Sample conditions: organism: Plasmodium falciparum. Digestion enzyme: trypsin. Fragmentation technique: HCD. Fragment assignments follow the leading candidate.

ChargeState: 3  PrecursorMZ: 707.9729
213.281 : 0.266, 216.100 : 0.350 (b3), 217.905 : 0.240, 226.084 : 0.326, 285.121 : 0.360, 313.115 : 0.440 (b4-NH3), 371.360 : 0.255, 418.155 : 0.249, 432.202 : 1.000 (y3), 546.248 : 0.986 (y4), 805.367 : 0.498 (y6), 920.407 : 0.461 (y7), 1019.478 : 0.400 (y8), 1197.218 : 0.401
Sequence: SGANENSNNNTVDMKNPC[+57.0215]R (0.90)
Error: +0.2 ppm
Share of listed intensity explained: 66%
Stretches of unproven order: S1-A3, N4-T11, M14-K15, P17-R19